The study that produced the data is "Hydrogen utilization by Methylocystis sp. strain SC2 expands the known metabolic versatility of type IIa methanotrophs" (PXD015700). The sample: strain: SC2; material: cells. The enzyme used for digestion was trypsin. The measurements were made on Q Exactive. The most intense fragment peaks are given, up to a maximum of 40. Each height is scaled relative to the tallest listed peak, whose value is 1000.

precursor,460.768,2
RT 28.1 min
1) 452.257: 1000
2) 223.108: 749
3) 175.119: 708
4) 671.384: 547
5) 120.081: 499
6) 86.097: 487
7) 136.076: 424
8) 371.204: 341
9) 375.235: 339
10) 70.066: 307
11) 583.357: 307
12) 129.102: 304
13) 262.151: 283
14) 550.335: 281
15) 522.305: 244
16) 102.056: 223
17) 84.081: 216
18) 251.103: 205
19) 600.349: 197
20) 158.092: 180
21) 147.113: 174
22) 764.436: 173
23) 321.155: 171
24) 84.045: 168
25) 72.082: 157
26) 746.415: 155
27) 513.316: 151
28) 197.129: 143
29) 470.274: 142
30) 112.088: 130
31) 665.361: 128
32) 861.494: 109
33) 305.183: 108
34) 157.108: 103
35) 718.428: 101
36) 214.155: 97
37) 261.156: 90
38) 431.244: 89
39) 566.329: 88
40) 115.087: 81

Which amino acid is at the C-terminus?
R, that is, arginine.

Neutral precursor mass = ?
Applying (m/z − 1.00728) × 2 yields 919.521 Da.

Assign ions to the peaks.
ion	m/z
y_1+ +R	175.12
y_4+ +VIY	550.34
y_5+ +D	665.36
y_6+ +V	764.44
b_3+ +RVD	371.20
b_4+ +V	470.27
b_5+ +I	583.36
b_6+ +Y	746.42
y_1-H2O+	157.11
y_1-NH3+	158.09
y_2-NH3+	321.16
b_5-NH3+	566.33
a_6+	718.43
precursor-NH3++	452.26
V immonium	72.08
L/I immonium	86.10
R-NH3 immonium	112.09
Y immonium	136.08

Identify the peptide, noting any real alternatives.
RVDVIYR
Est. probability: 0.99

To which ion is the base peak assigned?
Assignment for m/z 452.257: precursor-NH3++, i.e. the whole peptide after loss of ammonia.

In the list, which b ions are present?
b3, b4, b5 and b6.